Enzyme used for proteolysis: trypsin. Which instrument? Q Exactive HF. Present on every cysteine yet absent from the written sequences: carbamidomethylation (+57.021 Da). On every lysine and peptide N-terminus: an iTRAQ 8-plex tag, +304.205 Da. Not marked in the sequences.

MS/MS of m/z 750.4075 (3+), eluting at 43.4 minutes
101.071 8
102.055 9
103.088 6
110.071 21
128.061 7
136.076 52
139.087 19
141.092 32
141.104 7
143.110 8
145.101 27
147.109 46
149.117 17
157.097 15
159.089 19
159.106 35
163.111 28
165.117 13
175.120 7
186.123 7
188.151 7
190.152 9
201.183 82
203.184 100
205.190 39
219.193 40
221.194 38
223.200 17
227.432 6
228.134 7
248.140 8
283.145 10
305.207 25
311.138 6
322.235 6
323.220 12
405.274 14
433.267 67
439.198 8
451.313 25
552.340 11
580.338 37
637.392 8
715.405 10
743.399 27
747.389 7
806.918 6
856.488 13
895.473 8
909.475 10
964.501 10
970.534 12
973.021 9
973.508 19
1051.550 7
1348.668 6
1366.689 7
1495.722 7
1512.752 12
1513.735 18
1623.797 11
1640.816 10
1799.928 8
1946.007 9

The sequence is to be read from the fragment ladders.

Precursor at m/z 750.4075 and 3+, hence neutral mass 2248.201 Da.

y ladder (C-terminus first), start = water + proton (19.018):
y1 451.313: +432.295 = K(+304.21)
y2 637.392: +186.079 = W
y4 895.473: +258.081 = tentatively E + E
Last y ion to MH+: 1353.73 = a gap, not read here

Stepping through the b ions from the N-terminus, beginning from a proton (1.007):
b1 433.267: +432.260 = Q with the terminal +304.21
b2 580.338: +147.071 = F
b3 743.399: +163.061 = Y
b4 856.488: +113.089 = L/I
b5 970.534: +114.046 = N

Between the cleavages of b 970.534 and y 895.473, by the precursor mass: 384.21 = a gap, not read here

From these steps alone: QFYLN<384.21><258.081>WK. Read L as L or I.

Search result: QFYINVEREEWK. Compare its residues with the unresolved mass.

Gap 384.21 -> VER (384.212)
Gap 258.081 -> EE (258.085)
The peptide's calculated mass is 2248.210 Da.

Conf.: 0.99
Annotated peaks: b1 (433.267) | imm. Y (136.076) | b2 (580.338) | b3 (743.399) | y1 (451.313) | imm. W (159.089) | a1 (405.274) | b4 (856.488) | b5 (970.534) | a2 (552.340) | a3 (715.405) | imm. E (102.055) | y11-NH3 (1799.928) | imm. Q (101.071) | y4 (895.473) | y2 (637.392) | b10²⁺ (806.918)